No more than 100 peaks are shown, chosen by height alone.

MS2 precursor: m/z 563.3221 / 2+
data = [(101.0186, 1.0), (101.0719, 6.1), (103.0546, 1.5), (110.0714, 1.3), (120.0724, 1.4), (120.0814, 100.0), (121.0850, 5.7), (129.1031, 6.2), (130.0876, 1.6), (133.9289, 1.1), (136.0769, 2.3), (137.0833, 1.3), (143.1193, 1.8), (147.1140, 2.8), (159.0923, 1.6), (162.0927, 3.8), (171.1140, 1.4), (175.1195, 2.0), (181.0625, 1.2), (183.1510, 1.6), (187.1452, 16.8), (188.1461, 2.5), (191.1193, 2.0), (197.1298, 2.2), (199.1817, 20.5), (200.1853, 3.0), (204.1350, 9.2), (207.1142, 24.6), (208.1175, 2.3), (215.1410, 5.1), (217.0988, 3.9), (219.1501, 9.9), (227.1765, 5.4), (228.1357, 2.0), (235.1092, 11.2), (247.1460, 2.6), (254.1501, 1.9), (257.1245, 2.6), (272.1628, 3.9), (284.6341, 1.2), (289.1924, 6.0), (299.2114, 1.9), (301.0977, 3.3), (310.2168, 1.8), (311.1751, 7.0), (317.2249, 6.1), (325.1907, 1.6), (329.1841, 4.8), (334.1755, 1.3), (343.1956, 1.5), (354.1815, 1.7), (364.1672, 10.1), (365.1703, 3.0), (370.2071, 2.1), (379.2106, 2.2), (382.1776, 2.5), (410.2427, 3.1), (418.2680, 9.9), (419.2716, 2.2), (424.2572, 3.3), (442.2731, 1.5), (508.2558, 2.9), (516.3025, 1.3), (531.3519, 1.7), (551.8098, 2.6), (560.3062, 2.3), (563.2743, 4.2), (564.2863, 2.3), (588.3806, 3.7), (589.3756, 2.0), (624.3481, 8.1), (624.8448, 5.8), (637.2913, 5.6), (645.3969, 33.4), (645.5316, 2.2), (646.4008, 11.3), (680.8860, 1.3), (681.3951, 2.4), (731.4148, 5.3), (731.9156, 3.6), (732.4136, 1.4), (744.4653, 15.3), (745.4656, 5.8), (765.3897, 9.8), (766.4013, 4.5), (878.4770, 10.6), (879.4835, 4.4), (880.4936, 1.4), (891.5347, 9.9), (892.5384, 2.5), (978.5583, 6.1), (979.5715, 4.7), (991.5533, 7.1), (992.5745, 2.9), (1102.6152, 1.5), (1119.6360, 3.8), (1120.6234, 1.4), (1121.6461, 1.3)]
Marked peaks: y1 +K (147.1140), y2 +G (204.1350), y4 +TI (418.2680), y5 +I (531.3519), y6 +G (588.3806), y7 +G (645.3969), y8 +V (744.4653), y9 +F (891.5347), y10 +S (978.5583), b2 +FS (235.1092), b3 +F (382.1776), y1-H2O (129.1031), y1-NH3 (130.0876), y3-H2O (299.2114), b2-H2O (217.0988), b3-H2O (364.1672), a2 (207.1142), a3 (354.1815), GI-CO internal (143.1193), GI internal (171.1140), IT-CO internal (187.1452), IT-H2O internal (197.1298), IT internal (215.1410), FV-CO internal (219.1501), GGI internal (228.1357), FV internal (247.1460), GIT-H2O internal (254.1501), GIT internal (272.1628), GGIT internal (329.1841), SFV internal (334.1755), imm(F) (120.0814), imm(F) iso1 (121.0850), IT-CO internal iso1 (188.1461), a2 iso1 (208.1175), b3-H2O iso1 (365.1703), y4 iso1 (419.2716), y7 iso1 (646.4008), y8 iso1 (745.4656), y9 iso1 (892.5384)
Candidate sequences:
1. FSFVGGITIGK [0.99]
Calculated mass: 1124.6230 Da | Error: +5.9 ppm | Share of listed intensity explained: 62% | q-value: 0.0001 | Protein: Probable NADPH:adrenodoxin oxidoreductase, mitochondrial (ARH1, P48360) | Location: 92-102 | Organism: Saccharomyces cerevisiae | Order not fixed by the main ion series: T8-I9

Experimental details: Material from Saccharomyces cerevisiae was analysed. Sample details: material: mitochondria; genotype: fmp40 deletion; method: Orbitrap Exploris 480, DDA positive mode. Cleaved with trypsin. The peptide ions were fragmented by HCD.